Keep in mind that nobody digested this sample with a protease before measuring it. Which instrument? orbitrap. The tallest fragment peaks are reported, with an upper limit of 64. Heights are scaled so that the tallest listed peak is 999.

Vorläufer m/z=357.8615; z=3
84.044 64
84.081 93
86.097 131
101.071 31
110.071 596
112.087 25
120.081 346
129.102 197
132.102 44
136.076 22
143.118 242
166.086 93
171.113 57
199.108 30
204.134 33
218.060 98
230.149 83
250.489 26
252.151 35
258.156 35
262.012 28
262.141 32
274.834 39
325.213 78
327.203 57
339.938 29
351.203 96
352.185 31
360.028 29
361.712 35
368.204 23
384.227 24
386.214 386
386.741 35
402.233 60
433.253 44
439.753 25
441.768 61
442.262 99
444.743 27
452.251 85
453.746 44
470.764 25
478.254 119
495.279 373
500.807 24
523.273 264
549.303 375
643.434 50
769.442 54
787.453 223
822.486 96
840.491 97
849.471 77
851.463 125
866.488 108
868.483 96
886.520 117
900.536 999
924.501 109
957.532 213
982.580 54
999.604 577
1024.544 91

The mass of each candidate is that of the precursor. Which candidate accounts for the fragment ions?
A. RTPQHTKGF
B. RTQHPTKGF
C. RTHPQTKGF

Candidate B. The counts of b and y ions that match are 6 for A, 10 for B and 6 for C.

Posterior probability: 99%
Matched peaks: 166.086 is y1 | 351.203 is y3 | 452.251 is y4 | 549.303 is y5 | 258.156 is b2 | 386.214 is b3 | 523.273 is b4 | 262.141 is b4(2+) | 849.471 is b7 | 453.746 is b8(2+) | 368.204 is b3-H2O | 444.743 is b8-H2O(2+) | 495.279 is a4 | 352.185 is prec-NH3(3+) | 327.203 is internal PTK | 384.227 is internal PTKG | 84.044 is Q-NH3 immonium | 84.081 is K-NH3 immonium | 101.071 is Q immonium | 110.071 is H immonium | 112.087 is R-NH3 immonium | 120.081 is F immonium